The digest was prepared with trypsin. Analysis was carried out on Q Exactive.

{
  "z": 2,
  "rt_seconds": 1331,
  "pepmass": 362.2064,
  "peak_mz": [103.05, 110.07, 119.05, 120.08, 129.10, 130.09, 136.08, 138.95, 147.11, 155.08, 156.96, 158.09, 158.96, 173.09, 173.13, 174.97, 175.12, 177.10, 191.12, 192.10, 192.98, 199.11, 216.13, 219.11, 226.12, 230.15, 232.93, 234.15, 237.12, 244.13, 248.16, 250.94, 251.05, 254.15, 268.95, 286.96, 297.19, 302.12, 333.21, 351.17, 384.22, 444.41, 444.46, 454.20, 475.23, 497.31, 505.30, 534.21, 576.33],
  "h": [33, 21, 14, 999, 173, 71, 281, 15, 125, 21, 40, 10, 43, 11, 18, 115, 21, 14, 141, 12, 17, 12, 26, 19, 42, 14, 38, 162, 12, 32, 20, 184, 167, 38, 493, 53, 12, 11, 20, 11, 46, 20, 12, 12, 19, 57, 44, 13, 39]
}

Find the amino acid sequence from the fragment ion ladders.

Precursor m/z 362.2064, charge 2+, neutral mass 722.398 Da.

The y ladder begins at 19.018 (water plus a proton) and is read from the C-terminus:
y1 147.11: +128.09 = K
y2 234.15: +87.04 = S
y3 333.21: +99.06 = V
y5 505.30: +172.09 = possibly A + T (order not shown)
y6 576.33: +71.03 = A
Between the last y ion and the whole peptide (MH+): 147.08 = F

So far the sequence reads FA(172.09 Da)VSK, with masses in place of the unread parts.

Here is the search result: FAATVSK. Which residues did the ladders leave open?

172.09 Da is AT, whose residues add up to 172.085.
The whole peptide comes to 722.396 Da, against 722.398 measured.

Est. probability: 99%
Interpreted peaks: 147.11 -> y1, 234.15 -> y2, 333.21 -> y3, 505.30 -> y5, 576.33 -> y6, 219.11 -> b2, 129.10 -> y1-H2O, 130.09 -> y1-NH3, 216.13 -> y2-H2O, 191.12 -> a2, 155.08 -> internal AT-H2O, 173.09 -> internal AT, 226.12 -> internal AAT-H2O, 244.13 -> internal AAT, 120.08 -> imm(F)